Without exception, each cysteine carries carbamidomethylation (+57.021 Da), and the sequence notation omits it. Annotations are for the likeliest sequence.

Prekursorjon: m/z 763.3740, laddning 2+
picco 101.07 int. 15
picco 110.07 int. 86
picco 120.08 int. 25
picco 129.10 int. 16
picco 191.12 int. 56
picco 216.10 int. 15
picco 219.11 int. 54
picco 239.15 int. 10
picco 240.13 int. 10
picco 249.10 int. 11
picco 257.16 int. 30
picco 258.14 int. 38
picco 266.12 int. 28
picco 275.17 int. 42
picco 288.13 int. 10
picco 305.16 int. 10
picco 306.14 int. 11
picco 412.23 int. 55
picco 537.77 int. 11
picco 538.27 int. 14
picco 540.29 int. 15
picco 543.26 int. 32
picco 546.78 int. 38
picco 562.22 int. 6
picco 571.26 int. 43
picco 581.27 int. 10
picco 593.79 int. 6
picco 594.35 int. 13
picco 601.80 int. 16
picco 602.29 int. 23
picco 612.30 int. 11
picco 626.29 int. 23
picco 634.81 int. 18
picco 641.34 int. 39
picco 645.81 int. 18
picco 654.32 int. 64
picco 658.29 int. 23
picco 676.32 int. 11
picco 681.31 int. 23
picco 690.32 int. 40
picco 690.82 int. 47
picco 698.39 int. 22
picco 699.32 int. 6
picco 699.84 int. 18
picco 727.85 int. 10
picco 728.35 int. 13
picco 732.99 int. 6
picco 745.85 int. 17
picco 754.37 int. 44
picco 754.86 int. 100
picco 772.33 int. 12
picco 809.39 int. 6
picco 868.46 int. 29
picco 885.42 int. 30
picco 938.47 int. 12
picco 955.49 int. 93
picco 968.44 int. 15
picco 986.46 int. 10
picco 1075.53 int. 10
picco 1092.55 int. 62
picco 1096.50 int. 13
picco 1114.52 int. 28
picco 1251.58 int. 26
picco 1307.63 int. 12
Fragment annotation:
101.07 imm. Q
110.07 imm. H
120.08 imm. F
129.10 y(1)-H2O
191.12 a(2)
216.10 int. SQ
219.11 b(2)
257.16 y(2)-H2O
258.14 y(2)-NH3
266.12 int. QH
275.17 y(2)
288.13 b(3)-H2O
306.14 b(3)
412.23 y(3)
537.77 y(9)-H2O^2+
538.27 y(9)-H2O^2+ isotope
540.29 y(4)
543.26 a(5)
546.78 y(9)^2+
571.26 b(5)
601.80 y(10)-H2O^2+
602.29 y(10)-NH3^2+
626.29 b(11)^2+
641.34 y(5)
645.81 y(11)-NH3^2+
654.32 y(11)^2+
658.29 b(6)
681.31 b(12)-H2O^2+
690.32 b(12)^2+
690.82 b(12)^2+ isotope
727.85 y(12)^2+
728.35 y(12)^2+ isotope
754.37 precursor-H2O^2+
754.86 precursor-NH3^2+
772.33 b(7)
868.46 y(7)
885.42 b(8)
938.47 y(8)-NH3
955.49 y(8)
968.44 b(9)-H2O
986.46 b(9)
1075.53 y(9)-NH3
1092.55 y(9)
1096.50 b(10)-H2O
1114.52 b(10)
1251.58 b(11)
1307.63 y(11)
Rank 1: AFSQHSNLTQHQK
Probability correct: 99%
Share of listed intensity explained: 89% | Cleavages seen: 12 of 12 | Source protein: Zinc finger protein 184 (ZNF184, Q99676) | Location: 426-438 | Organism: Homo sapiens | Stretches of unproven order: none

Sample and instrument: Organism(s): Homo sapiens. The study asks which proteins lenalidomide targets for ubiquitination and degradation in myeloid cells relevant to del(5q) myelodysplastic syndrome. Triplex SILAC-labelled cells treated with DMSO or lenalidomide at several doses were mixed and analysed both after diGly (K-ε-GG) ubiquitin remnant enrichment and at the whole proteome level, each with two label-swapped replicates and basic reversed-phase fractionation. Sample conditions: extract: whole proteome; method: triplex SILAC (light/medium/heavy), basic reversed-phase fractionation, Q Exactive; silac mix: light lenalidomide 1 uM, medium lenalidomide 10 uM, heavy DMSO; fraction: 22. The enzyme used for digestion was trypsin. MS/MS fragmentation: HCD.